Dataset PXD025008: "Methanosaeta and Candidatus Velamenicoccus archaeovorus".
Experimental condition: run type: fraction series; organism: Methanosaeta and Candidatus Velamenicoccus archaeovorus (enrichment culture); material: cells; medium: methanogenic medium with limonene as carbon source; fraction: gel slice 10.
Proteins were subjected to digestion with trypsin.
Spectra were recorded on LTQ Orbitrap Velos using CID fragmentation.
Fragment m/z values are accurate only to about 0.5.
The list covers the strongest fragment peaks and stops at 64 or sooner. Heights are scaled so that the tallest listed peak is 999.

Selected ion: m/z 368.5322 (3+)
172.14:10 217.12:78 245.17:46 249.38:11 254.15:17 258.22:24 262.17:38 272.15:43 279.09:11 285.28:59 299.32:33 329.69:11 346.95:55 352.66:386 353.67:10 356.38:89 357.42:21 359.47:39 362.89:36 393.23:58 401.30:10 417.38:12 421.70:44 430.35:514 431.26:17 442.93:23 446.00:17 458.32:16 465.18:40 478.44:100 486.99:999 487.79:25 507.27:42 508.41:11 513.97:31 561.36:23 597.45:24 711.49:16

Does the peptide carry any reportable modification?
Nope.

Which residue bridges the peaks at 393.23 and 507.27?
For a gap of 114.04, the match is asparagine (N), with residue mass 114.04.

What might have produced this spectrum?
MLRPVNMSR - very high

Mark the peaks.
| m/z | ion |
|---|---|
| 217.12 | a2 |
| 262.17 | y2 |
| 299.32 | b5 2+ |
| 352.66 | y6 2+ |
| 356.38 | b6 2+ |
| 393.23 | y3 |
| 430.35 | y7 2+ |
| 465.18 | b8 2+ |
| 486.99 | y8 2+ |
| 507.27 | y4 |
| 508.41 | y4 isotope |
| 597.45 | b5 |

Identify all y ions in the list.
y2, y3, y4, y6, y7 and y8.

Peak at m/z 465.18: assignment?
The ion b8 2+ accounts for m/z 465.18: the first 8 residues (MLRPVNMS), charge 2+.

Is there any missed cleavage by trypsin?
No, none.